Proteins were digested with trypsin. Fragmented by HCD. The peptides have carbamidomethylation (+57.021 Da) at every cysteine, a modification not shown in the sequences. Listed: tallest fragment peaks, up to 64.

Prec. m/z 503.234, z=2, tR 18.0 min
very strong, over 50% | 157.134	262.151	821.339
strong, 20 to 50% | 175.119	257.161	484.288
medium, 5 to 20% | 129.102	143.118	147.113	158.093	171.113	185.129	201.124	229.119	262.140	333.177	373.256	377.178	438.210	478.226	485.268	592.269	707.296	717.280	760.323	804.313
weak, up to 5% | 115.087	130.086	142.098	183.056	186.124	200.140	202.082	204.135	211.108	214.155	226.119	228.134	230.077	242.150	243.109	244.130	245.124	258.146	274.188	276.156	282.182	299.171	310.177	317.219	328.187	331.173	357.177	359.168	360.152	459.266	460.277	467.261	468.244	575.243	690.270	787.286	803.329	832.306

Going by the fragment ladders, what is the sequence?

Converting the precursor at m/z 503.234 (2+) to neutral mass gives 1004.453 Da.

The y series goes from the C-terminus, and its starting value is water plus a proton (19.018):
y1 175.119: +156.101 = R
y2 262.151: +87.032 = S
y3 377.178: +115.027 = a gap consistent with D
y4 478.226: +101.048 = T
y5 592.269: +114.043 = N
y6 707.296: +115.027 = D
y7 821.339: +114.043 = N
Last y ion to MH+: 184.12 = possibly A + L/I (order not shown)

The b ladder begins at 1.007 (a proton) and is read from the N-terminus:
b2 185.129: +184.122 = possibly A + L/I (order not shown)
b3 299.171: +114.042 = N

The steps fix (184.122 Da)NDNT(115.027 Da)SR, where a mass stands for residues that they leave open.

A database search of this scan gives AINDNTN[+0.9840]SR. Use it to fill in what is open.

AI weighs 184.121, for the gap of 184.122.
N[+0.9840] weighs 115.027, for the gap of 115.027.
Peptide mass: 1004.452 Da (calculated).

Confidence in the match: secure
Assignments:
* 175.12 = y1
* 262.15 = y2
* 377.18 = y3
* 478.23 = y4
* 592.27 = y5
* 707.30 = y6
* 821.34 = y7
* 185.13 = b2
* 299.17 = b3
* 158.09 = y1-NH3
* 245.12 = y2-NH3
* 359.17 = y3-H2O
* 360.15 = y3-NH3
* 575.24 = y5-NH3
* 690.27 = y6-NH3
* 803.33 = y7-H2O
* 804.31 = y7-NH3
* 157.13 = a2
* 200.14 = int IN-CO
* 202.08 = int ND-CO
* 228.13 = int IN
* 230.08 = int ND